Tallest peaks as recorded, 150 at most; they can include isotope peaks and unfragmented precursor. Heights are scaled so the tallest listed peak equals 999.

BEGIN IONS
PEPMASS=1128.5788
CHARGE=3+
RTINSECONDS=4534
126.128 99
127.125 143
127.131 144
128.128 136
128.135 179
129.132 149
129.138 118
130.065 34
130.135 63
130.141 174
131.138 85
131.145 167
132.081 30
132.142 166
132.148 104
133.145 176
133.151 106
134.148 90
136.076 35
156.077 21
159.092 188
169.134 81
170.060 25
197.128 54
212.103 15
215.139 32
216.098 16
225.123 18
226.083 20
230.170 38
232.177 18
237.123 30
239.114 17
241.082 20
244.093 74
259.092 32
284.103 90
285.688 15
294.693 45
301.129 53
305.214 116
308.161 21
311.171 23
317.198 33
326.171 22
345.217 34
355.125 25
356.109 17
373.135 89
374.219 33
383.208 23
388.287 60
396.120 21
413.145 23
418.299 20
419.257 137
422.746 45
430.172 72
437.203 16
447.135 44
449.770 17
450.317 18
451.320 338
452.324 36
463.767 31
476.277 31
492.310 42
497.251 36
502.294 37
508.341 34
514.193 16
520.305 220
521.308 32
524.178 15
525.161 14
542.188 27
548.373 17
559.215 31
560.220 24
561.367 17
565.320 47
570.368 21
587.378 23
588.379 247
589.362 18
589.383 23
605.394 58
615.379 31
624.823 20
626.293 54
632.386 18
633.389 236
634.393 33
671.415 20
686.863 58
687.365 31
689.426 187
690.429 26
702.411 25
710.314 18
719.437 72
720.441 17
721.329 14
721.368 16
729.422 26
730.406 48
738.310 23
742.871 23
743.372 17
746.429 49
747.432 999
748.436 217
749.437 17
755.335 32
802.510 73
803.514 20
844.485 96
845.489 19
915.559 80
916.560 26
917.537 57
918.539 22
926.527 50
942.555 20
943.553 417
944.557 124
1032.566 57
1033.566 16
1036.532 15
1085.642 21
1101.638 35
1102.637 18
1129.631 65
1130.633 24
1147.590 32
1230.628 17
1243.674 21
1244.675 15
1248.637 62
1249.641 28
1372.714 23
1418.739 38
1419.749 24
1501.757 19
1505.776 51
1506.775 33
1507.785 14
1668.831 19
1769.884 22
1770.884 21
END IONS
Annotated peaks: 451.32 = y1 +K[TMTpro], 588.38 = y2 +H, 294.69 = y2++, 689.43 = y3 +T, 345.22 = y3++, 802.51 = y4 +I, 917.54 = y5 +D, 1032.57 = y6 +D, 1147.59 = y7 +D, 1248.64 = y8 +T, 624.82 = y8++, 1418.74 = y10 +GI, 1505.78 = y11 +S, 1668.83 = y12 +Y, 1769.88 = y13 +T, 419.26 = b1 +[TMTpro]-N, 520.31 = b2 +T, 633.39 = b3 +L, 747.43 = b4 +N, 844.49 = b5 +P, 943.55 = b6 +V, 1243.67 = b8 +WN, 1372.71 = b9 +E, 1501.76 = b10 +E, 570.37 = y2-H2O, 671.42 = y3-H2O, 1230.63 = y8-H2O, 502.29 = b2-H2O, 615.38 = b3-H2O, 729.42 = b4-H2O, 730.41 = b4-NH3, 926.53 = b6-NH3, 492.31 = a2, 605.39 = a3, 719.44 = a4, 915.56 = a6, 169.13 = internal PV-CO, 197.13 = internal PV, 212.10 = internal NP, 215.14 = internal TL, 216.10 = internal NE-CO, 226.08 = internal NE-H2O, 239.11 = internal TH, 241.08 = internal EE-H2O, 244.09 = internal NE, 259.09 = internal EE, 301.13 = internal WN, 311.17 = internal NPV, 355.13 = internal NEE-H2O, 373.14 = internal NEE, 383.21 = internal PVW, 430.17 = internal WNE, 447.14 = internal TDDD, 497.25 = internal NPVW, 559.22 = internal WNEE, 626.29 = internal PVWNE, 755.34 = internal PVWNEE, 136.08 = Imm-Y, 159.09 = Imm-W, 305.21 = whole tag, 126.13 = reporter, 127.13 = reporter, 127.13 = reporter, 128.13 = reporter, 128.14 = reporter, 129.13 = reporter, 129.14 = reporter, 130.14 = reporter, 130.14 = reporter, 131.14 = reporter, 131.15 = reporter, 132.14 = reporter, 132.15 = reporter, 133.15 = reporter, 133.15 = reporter, 134.15 = reporter, 452.32 = y1 M+1, 521.31 = b2 M+1, 589.38 = y2 M+1, 634.39 = b3 M+1, 690.43 = y3 M+1, 720.44 = a4 M+1, 748.44 = b4 M+1, 749.44 = b4 M+2, 803.51 = y4 M+1, 845.49 = b5 M+1, 916.56 = a6 M+1, 918.54 = y5 M+1, 944.56 = b6 M+1, 1033.57 = y6 M+1, 1244.68 = b8 M+1, 1249.64 = y8 M+1, 1419.75 = y10 M+1, 1506.78 = y11 M+1, 1507.79 = y11 M+2, 1770.88 = y13 M+1
Sequence: [TMTpro]-NTLNPVWNEELTYSGITDDDITHK[TMTpro], confident, 99%
Molecular formula: C137[13C]14H233N33[15N]4O50
Theoretical neutral mass: 3382.7178 Da
Error: -1.0 ppm
Cleavages seen: 21 of 23
Protein match: Double C2-like domain-containing protein alpha (Doc2a, P70611)
Position in protein: 153-176
Order not shown by the fragments: W7-N8, G15-I16

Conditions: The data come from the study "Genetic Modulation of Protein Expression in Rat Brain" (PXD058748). Organism of origin: Rattus norvegicus. Conditions of this sample: material: whole brain. The sample was digested using trypsin. The fragmentation method was HCD, and the measurements were made on Orbitrap Fusion.